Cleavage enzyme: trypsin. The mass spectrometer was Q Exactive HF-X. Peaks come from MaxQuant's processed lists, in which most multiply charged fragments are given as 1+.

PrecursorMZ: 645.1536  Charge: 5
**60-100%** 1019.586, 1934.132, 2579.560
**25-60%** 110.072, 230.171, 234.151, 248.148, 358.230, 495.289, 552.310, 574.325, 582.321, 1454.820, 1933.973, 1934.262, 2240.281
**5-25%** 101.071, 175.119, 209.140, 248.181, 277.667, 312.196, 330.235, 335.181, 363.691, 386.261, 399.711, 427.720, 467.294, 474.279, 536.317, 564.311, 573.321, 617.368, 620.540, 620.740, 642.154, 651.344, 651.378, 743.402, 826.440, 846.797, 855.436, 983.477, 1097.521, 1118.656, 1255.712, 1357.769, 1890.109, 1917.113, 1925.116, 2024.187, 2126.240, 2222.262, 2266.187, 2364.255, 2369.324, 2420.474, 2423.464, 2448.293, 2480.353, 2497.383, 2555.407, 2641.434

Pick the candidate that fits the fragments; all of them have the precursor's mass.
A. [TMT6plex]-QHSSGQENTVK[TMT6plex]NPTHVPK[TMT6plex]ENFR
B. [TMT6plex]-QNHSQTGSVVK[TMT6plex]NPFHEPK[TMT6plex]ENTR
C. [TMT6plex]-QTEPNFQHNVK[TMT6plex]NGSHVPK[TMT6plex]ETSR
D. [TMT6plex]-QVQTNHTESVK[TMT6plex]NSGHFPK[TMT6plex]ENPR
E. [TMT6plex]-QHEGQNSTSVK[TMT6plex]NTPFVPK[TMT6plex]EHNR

Option A.

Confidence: 99%
Peaks accounted for: Q immonium 101.07; H immonium 110.07; y1 175.12; cleaved tag 230.17; b2++ 248.15; a1 330.24; b4++ 335.18; b1 358.23; b5++ 363.69; b6++ 427.72; a2 467.29; b2 495.29; b3-H2O 564.31; b3 582.32; b4-H2O 651.34; b7 983.48; y6 1019.59; b8 1097.52; y7 1118.66; y8 1255.71; y12 1925.12; y13 2024.19; y15-NH3 2222.26